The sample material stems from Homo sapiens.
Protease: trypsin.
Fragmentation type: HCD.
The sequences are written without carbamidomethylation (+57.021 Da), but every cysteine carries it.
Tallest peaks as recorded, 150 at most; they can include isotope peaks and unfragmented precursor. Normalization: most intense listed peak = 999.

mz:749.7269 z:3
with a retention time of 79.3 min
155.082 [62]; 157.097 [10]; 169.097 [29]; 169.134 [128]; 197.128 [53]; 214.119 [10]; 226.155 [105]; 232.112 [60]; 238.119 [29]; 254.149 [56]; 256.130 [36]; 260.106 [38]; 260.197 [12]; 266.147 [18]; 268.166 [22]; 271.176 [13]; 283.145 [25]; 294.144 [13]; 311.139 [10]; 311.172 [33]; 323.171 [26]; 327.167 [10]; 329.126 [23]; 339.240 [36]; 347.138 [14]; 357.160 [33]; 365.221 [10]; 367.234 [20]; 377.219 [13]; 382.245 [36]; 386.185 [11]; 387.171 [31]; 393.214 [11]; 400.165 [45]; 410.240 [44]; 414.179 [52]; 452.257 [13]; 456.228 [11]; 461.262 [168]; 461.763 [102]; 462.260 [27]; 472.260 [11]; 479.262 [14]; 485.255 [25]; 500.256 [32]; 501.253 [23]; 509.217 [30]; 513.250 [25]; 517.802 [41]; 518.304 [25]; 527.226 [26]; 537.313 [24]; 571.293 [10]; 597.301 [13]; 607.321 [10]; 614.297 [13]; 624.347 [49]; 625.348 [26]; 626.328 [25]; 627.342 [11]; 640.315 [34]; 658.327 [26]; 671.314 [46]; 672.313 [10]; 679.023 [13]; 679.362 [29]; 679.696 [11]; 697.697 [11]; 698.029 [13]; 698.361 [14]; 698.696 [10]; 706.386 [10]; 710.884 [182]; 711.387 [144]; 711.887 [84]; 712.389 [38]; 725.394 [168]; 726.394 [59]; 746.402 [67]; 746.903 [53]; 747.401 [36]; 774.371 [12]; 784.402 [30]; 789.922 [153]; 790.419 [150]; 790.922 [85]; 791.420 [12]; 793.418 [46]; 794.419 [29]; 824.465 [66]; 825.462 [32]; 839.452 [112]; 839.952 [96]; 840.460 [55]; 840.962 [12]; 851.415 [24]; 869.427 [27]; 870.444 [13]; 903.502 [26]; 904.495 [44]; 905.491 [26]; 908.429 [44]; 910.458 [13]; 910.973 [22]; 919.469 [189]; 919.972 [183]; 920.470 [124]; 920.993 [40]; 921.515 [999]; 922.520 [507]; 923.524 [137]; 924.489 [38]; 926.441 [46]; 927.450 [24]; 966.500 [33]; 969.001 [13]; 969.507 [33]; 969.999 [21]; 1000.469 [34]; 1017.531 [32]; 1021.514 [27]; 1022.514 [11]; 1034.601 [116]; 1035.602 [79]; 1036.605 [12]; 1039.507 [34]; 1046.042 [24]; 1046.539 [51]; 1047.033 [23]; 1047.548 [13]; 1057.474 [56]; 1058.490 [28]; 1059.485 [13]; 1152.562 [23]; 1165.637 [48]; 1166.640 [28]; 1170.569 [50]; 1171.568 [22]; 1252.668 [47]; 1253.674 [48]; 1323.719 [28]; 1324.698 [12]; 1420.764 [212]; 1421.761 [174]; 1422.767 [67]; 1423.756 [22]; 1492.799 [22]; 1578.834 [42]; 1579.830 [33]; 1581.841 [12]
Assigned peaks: 537.313 -> y4; 624.347 -> y5 +S; 725.394 -> y6 +T; 824.465 -> y7 +V; 921.515 -> y8 +P; 461.262 -> y8 2+; 1034.601 -> y9 +L; 517.802 -> y9 2+; 1165.637 -> y10 +M; 1252.668 -> y11 +S; 1323.719 -> y12 +A; 1420.764 -> y13 +P; 710.884 -> y13 2+; 746.402 -> y14 2+ +A; 1578.834 -> y15 +S; 789.922 -> y15 2+; 839.452 -> y16 2+ +V; 919.469 -> y17 2+ +C; 969.001 -> y18 2+ +V; 1017.531 -> y19 2+ +P; 1046.042 -> y20 2+ +G; 697.697 -> y20 3+; 157.097 -> b1 +[+43.0058]-L; 214.119 -> b2 +G; 311.172 -> b3 +P; 410.240 -> b4 +V; 607.321 -> y5-NH3; 903.502 -> y8-H2O; 904.495 -> y8-NH3; 452.257 -> y8-H2O 2+; 910.458 -> y17-H2O 2+; 382.245 -> a4; 155.082 -> int GP; 169.097 -> int AP; 169.134 -> int PV-CO; 197.128 -> int PV; 232.112 -> int VC-CO; 238.119 -> int SAP-H2O; 254.149 -> int GPV; 256.130 -> int SAP; 260.106 -> int VC; 327.167 -> int SAPA; 329.126 -> int CVS-H2O; 347.138 -> int CVS; 357.160 -> int PVC; 387.171 -> int PASM; 414.179 -> int GPVC; 456.228 -> int PVCV; 500.256 -> int PASML; 614.297 -> int PVCVSA; 461.763 -> y8 2+ isotope; 462.260 -> y8 2+ 2nd isotope; 518.304 -> y9 2+ isotope; 625.348 -> y5 isotope; 698.029 -> y20 3+ isotope; 698.361 -> y20 3+ 2nd isotope; 698.696 -> y20 3+ 3rd isotope; 711.387 -> y13 2+ isotope; 711.887 -> y13 2+ 2nd isotope; 712.389 -> y13 2+ 3rd isotope; 726.394 -> y6 isotope; 746.903 -> y14 2+ isotope; 747.401 -> y14 2+ 2nd isotope; 790.419 -> y15 2+ isotope; 790.922 -> y15 2+ 2nd isotope; 791.420 -> y15 2+ 3rd isotope; 825.462 -> y7 isotope; 839.952 -> y16 2+ isotope; 840.460 -> y16 2+ 2nd isotope; 840.962 -> y16 2+ 3rd isotope; 905.491 -> y8-NH3 isotope; 919.972 -> y17 2+ isotope; 920.470 -> y17 2+ 2nd isotope; 922.520 -> y8 isotope; 923.524 -> y8 2nd isotope; 1035.602 -> y9 isotope; 1036.605 -> y9 2nd isotope; 1046.539 -> y20 2+ isotope; 1047.033 -> y20 2+ 2nd isotope; 1166.640 -> y10 isotope; 1253.674 -> y11 isotope; 1421.761 -> y13 isotope; 1422.767 -> y13 2nd isotope; 1579.830 -> y15 isotope
Assignment: [+43.0058]-LGPVCVSAPASMLPVTSSRFK
Conf.: 99%
PTMs: carbamylation on the N-terminus; Precursor mass error: +1.7 ppm; Matched intensity: 79%; Residues whose order the peaks leave open: S18-K21